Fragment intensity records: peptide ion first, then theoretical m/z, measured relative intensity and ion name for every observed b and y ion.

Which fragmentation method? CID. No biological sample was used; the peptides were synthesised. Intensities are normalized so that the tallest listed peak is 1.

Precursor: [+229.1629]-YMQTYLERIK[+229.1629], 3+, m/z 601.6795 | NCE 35
<pre>
323.234;0.44 "y3(2+)"
376.276;1.00 "y1"
387.755;0.07 "y4(2+)"
393.234;0.19 "b1"
444.297;0.07 "y5(2+)"
489.360;0.70 "y2"
524.274;0.19 "b2"
525.829;0.11 "y6(2+)"
576.353;0.11 "y7(2+)"
640.382;0.11 "y8(2+)"
645.461;0.07 "y3"
652.333;0.22 "b3"
657.839;0.78 "b8(2+)"
705.902;0.70 "y9(2+)"
714.381;0.22 "b9(2+)"
753.380;0.37 "b4"
774.503;0.04 "y4"
887.588;0.04 "y5"
916.444;0.37 "b5"
1029.528;0.19 "b6"
1050.651;0.04 "y6"
1158.570;0.19 "b7"
</pre>

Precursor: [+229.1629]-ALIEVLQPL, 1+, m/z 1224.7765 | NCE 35
<pre>
414.291;0.08 "b2"
527.375;0.15 "b3"
656.418;0.47 "b4"
755.486;0.72 "b5"
868.570;1.00 "b6"
996.629;0.66 "b7"
1093.682;0.04 "b8"
</pre>

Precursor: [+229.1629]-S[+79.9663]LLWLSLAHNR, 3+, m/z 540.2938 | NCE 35
<pre>
175.119;0.05 "y1"
213.614;0.06 "y3(2+)"
249.133;0.09 "y4(2+)"
289.162;0.13 "y2"
305.675;0.09 "y5(2+)"
349.191;0.30 "y6(2+)"
397.169;0.09 "b1"
405.733;0.37 "y7(2+)"
426.221;0.63 "y3"
497.258;1.00 "y4"
498.772;0.37 "y8(2+)"
510.253;0.08 "b2"
555.314;0.04 "y9(2+)"
610.342;0.36 "y5"
611.856;0.15 "y10(2+)"
623.337;0.61 "b3"
665.860;0.08 "b9(2+)"
697.374;0.93 "y6"
722.881;0.09 "b10(2+)"
809.416;0.74 "b4"
810.458;0.49 "y7"
922.500;0.18 "b5"
996.537;0.01 "y8"
1009.532;0.03 "b6"
1193.653;0.03 "b8"
</pre>

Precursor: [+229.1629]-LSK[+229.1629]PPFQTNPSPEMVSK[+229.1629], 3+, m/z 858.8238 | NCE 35
<pre>
343.254;0.06 "b1"
376.276;0.09 "y1"
394.276;0.08 "b3(2+)"
411.733;0.01 "y5(2+)"
430.286;0.04 "b2"
442.802;0.03 "b4(2+)"
460.260;0.11 "y6(2+)"
463.308;0.30 "y2"
552.302;0.08 "y8(2+)"
562.376;0.16 "y3"
564.863;0.11 "b6(2+)"
609.323;0.03 "y9(2+)"
628.892;0.22 "b7(2+)"
679.416;0.16 "b8(2+)"
693.417;0.22 "y4"
723.877;0.09 "y11(2+)"
736.437;0.97 "b9(2+)"
784.964;0.05 "b10(2+)"
787.544;0.30 "b3"
822.459;0.06 "y5"
828.480;1.00 "b11(2+)"
845.937;0.01 "y13(2+)"
884.597;0.01 "b4"
919.512;0.77 "y6"
941.527;0.14 "b13(2+)"
1006.544;0.15 "y7"
1056.582;0.11 "b15(2+)"
1073.093;0.04 "y15(2+)"
1100.098;0.03 "b16(2+)"
1103.597;0.67 "y8"
1116.609;0.13 "y16(2+)"
1128.718;0.04 "b6"
1217.640;0.09 "y9"
1256.777;0.05 "b7"
1318.687;0.08 "y10"
1357.824;0.04 "b8"
1446.746;0.03 "y11"
1471.867;0.11 "b9"
1655.952;0.03 "b11"
1787.920;0.03 "y14"
</pre>

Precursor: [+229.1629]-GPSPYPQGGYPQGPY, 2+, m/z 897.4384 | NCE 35
<pre>
279.134;0.04 "y2"
336.155;0.05 "y3"
464.214;0.01 "y4"
471.276;0.05 "b3"
561.267;0.76 "y5"
724.330;0.06 "y6"
731.393;0.24 "b5"
781.352;0.03 "y7"
838.373;0.07 "y8"
956.504;0.09 "b7"
1013.525;0.04 "b8"
1063.484;0.22 "y10"
1070.547;0.05 "b9"
1233.610;1.00 "b10"
1323.600;0.04 "y12"
1458.721;0.11 "b12"
1515.743;0.09 "b13"
</pre>